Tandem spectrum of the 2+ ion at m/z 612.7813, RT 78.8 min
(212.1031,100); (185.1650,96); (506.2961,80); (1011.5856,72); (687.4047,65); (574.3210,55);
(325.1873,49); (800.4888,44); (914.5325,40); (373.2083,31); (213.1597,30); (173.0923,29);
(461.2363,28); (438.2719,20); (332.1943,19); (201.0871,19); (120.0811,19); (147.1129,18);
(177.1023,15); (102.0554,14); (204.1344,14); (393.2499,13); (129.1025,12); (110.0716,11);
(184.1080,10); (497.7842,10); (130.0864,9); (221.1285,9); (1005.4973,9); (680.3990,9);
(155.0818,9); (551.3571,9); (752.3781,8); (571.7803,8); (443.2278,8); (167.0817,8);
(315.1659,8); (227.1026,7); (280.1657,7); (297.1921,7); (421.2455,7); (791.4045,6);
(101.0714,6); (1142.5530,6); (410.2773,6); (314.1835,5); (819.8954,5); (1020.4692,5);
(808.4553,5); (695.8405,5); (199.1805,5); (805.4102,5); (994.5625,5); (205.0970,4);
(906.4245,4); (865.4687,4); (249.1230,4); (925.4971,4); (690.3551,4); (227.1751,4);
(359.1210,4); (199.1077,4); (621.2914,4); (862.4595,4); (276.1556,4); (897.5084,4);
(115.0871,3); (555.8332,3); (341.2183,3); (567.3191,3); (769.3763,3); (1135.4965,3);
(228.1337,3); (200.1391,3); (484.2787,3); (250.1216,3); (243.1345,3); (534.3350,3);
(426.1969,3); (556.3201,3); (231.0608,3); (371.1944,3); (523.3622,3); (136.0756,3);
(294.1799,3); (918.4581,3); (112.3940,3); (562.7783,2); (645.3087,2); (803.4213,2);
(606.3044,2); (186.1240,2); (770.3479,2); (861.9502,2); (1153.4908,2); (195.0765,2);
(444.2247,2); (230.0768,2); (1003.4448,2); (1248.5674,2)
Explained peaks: 147.1129 -> y(1)+; 250.1216 -> y(2)+; 621.2914 -> y(5)+; 791.4045 -> y(7)+; 906.4245 -> y(8)+; 1020.4692 -> y(9)+; 205.0970 -> b(2)+; 129.1025 -> y(1)-H2O+; 130.0864 -> y(1)-NH3+; 1003.4448 -> y(9)-NH3+; 177.1023 -> a(2)+; 102.0554 -> Imm-E; 120.0811 -> Imm-F
Likeliest peptide: GFNDGLEELCK (90%)
PTMs: none
Theoretical neutral mass: 1223.5492 Da
Intensity explained: 9%
Cleavages seen: 6 of 10
Likely interfering peptide: IVPNILLEQGK, charge 2, m/z 612.37; its peaks: 204.1344 -> y(2)+; 213.1597 -> b(2)+; 332.1943 -> y(3)+; 461.2363 -> y(4)+; 574.3210 -> y(5)+; 687.4047 -> y(6)+; 800.4888 -> y(7)+; 914.5325 -> y(8)+; 1011.5856 -> y(9)+

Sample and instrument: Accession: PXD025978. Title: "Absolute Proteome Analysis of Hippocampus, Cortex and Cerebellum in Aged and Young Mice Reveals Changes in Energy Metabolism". The sample is from Mus musculus. The enzyme used for digestion was trypsin. These are HCD spectra acquired on Q Exactive HF.